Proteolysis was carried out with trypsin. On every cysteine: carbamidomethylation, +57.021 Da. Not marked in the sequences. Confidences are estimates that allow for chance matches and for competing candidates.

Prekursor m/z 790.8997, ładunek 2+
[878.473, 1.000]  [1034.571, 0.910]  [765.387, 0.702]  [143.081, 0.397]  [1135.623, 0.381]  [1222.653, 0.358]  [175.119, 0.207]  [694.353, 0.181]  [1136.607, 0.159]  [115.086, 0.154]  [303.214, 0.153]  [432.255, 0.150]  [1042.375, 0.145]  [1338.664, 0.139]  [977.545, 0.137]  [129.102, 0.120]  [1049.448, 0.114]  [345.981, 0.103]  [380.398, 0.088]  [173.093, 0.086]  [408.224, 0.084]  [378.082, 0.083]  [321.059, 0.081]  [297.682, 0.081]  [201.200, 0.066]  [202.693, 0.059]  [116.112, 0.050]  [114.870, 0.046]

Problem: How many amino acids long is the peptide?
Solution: Its length is 15 residues.

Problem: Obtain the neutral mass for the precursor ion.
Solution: 1579.785 Da, found by subtracting 1.00728 from the m/z and multiplying the difference by 2.

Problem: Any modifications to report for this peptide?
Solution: No, nothing to report.

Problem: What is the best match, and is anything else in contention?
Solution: {"AATDSTGVIAFDEKR": "firm, 99%"}

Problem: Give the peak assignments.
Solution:
115.086 a2
143.081 b2
173.093 int(AT)
175.119 y1
303.214 y2
432.255 y3
694.353 y5
765.387 y6
878.473 y7
977.545 y8
1034.571 y9
1135.623 y10
1222.653 y11